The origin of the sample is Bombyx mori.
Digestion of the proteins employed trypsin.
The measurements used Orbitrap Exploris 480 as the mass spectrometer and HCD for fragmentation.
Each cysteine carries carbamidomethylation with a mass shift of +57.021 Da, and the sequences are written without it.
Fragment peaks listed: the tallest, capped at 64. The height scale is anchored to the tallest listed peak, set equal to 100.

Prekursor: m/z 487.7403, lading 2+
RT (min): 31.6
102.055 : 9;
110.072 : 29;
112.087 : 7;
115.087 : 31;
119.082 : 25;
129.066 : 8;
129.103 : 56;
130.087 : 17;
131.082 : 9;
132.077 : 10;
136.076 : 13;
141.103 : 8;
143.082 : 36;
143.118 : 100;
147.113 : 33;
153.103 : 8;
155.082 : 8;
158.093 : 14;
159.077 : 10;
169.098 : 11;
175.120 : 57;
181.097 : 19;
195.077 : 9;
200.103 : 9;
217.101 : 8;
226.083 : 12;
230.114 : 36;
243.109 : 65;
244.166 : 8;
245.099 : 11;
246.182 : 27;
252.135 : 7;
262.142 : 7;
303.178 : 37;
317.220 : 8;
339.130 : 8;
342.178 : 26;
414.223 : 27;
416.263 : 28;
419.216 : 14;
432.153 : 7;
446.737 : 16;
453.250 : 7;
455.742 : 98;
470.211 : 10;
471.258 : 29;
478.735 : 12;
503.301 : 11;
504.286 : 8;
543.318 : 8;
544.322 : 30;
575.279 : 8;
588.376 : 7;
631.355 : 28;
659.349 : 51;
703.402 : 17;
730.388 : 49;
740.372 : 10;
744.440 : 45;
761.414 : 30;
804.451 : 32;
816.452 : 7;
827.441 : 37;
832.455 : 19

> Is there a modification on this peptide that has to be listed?
Yes, list oxidation on M1.

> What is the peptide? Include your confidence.
1. M(ox)PADQLGAR [99%]

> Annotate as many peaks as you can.
ion	m/z
imm. R-17	112.087
y1-17	158.093
y1	175.120
b2-64	181.097
a2	217.101
b2	245.099
b3-64	252.135
y3	303.178
y8^2	414.223
y4	416.263
precursor-64^2	455.742
precursor-18^2	478.735
y5	544.322
y6	659.349
y7	730.388
y8	827.441

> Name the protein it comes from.
Microtubule-actin cross-linking factor 1 (A0A8R2R6I4), residues 5972 to 5980 (shared; other genes: 28).

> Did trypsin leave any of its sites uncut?
None were missed.